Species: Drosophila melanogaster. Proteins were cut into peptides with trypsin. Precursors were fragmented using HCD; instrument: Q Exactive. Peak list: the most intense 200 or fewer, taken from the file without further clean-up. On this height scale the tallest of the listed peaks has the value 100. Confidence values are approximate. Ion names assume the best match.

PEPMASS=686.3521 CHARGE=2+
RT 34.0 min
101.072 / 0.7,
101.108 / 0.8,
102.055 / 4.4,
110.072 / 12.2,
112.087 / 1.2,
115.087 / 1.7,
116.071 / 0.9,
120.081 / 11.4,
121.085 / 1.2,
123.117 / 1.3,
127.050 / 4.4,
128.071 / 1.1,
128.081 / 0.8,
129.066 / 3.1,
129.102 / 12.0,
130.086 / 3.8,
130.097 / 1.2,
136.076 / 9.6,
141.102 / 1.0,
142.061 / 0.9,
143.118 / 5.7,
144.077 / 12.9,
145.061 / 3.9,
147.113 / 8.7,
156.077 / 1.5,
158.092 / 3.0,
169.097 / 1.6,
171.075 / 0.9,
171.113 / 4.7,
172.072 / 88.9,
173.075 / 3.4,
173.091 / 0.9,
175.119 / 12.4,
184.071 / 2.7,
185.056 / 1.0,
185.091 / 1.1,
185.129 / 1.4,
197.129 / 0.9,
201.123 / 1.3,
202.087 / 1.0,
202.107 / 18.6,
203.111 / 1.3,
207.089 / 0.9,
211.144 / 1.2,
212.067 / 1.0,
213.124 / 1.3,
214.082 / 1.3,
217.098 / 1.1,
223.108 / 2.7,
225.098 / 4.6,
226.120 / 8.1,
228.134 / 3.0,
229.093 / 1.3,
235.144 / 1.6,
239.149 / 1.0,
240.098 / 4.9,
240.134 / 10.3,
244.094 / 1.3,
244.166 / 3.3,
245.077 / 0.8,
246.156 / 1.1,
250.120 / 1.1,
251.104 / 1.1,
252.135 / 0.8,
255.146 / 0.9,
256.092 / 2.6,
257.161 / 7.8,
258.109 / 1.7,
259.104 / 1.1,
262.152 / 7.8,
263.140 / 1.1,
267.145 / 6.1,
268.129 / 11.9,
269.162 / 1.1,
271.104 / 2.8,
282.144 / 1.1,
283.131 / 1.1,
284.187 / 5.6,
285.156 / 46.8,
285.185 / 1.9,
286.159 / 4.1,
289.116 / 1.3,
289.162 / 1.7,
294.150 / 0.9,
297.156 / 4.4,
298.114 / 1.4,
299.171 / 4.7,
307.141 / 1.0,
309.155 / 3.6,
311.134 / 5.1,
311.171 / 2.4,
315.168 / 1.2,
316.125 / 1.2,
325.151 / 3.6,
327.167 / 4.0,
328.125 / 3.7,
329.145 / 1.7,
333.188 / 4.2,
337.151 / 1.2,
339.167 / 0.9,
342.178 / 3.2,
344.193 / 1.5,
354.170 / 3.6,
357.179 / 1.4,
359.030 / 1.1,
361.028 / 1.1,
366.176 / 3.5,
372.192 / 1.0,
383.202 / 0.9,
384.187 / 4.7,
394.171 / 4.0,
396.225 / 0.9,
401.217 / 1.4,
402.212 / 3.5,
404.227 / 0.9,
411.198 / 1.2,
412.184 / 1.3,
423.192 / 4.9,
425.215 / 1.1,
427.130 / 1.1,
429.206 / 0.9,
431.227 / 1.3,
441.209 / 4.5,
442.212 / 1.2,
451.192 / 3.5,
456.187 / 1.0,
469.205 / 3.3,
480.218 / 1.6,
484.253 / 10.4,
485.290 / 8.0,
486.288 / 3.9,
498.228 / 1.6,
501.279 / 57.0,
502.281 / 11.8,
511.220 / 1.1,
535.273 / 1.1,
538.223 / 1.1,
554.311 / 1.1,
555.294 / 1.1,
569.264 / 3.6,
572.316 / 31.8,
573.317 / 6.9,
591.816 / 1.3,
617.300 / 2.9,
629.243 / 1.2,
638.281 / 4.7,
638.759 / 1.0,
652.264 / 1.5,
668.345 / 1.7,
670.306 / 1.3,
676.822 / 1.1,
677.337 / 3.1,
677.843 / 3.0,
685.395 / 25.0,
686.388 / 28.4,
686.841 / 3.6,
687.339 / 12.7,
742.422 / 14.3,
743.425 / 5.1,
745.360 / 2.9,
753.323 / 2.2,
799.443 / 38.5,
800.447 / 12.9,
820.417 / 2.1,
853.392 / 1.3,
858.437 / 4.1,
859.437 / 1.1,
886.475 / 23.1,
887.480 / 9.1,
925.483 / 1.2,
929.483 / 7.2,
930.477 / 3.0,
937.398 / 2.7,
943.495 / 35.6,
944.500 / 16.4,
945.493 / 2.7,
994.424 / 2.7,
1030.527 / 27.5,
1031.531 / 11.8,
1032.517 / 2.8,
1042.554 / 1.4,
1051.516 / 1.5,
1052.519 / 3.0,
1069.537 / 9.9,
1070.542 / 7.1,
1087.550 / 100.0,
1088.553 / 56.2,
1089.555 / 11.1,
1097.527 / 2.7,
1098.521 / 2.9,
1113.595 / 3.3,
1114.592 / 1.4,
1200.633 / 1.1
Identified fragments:
imm. R-NH3	112.087
internal GS-H2O	127.050
internal AP-CO	141.102
internal GI-CO	143.118
a2	144.077
internal GS	145.061
y1-NH3	158.092
internal AP	169.097
internal GI	171.113
b2	172.072
b2 isotope	173.075
y1	175.119
internal LA	185.129
internal GIG	228.134
internal APA	240.134
a3	257.161
internal GSGG	259.104
y2	262.152
b3-H2O	267.145
b3-NH3	268.129
b3	285.156
b3 isotope	286.159
internal GSGS	289.116
internal GGLA	299.171
internal APAA	311.171
internal GIGS	315.168
b4-NH3	325.151
internal PAAS	327.167
y3	333.188
b4	342.178
a5	401.217
y4	404.227
b5-H2O	411.198
b5-NH3	412.184
b5	429.206
b6-NH3	469.205
y5-NH3	484.253
y5	501.279
y5 isotope	502.281
y13-H2O 2+	535.273
y6-NH3	555.294
y6	572.316
y6 isotope	573.317
y14-H2O 2+	591.816
y8	742.422
y8 isotope	743.425
y9	799.443
y9 isotope	800.447
y10	886.475
y10 isotope	887.480
y11-H2O	925.483
y11	943.495
y11 isotope	944.500
y12	1030.527
y12 isotope	1031.531
y13-H2O	1069.537
y13-H2O isotope	1070.542
y13	1087.550
y13 isotope	1088.553
y13 2nd isotope	1089.555
y14	1200.633
Candidate: NGIGSGSGGLAPAASR
Est. probability: 99%
Mods: none | Molecular formula: C55H94N20O21 | Theoretical neutral mass: 1370.6902 Da | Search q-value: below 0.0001 | Stretches of unproven order: N1-G2, G9-L10